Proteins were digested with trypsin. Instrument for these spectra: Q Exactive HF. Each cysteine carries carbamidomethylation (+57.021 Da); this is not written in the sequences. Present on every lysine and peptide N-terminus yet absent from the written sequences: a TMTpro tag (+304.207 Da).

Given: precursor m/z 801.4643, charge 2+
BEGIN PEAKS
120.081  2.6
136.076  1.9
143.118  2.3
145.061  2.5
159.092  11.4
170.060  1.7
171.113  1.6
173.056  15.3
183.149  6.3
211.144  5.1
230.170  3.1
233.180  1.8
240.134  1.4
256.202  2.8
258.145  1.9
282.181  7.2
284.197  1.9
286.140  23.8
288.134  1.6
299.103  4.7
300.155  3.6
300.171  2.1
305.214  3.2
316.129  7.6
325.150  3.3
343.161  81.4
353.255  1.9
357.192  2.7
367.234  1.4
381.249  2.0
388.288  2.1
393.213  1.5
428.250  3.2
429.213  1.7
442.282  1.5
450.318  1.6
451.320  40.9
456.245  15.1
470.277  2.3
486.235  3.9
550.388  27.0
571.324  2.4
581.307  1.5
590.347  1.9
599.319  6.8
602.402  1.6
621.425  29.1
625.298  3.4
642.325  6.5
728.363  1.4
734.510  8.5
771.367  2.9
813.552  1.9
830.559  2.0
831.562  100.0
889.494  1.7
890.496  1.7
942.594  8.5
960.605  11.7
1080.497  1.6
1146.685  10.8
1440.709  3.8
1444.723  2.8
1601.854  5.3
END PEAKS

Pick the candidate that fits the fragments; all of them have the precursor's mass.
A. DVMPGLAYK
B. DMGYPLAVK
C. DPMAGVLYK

DMGYPLAVK, candidate B. How many b and y ions does each candidate match? 1 for A, 6 for B and 2 for C.

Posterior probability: 98%
Peak annotations:
ion	m/z
y1+	451.320
y2+	550.388
y3+	621.425
y4+	734.510
y5+	831.562
b4+	771.367
internal-PLA	282.181
internal-LAV	284.197
internal-PLAV	381.249
Y immonium	136.076
intact tag	305.214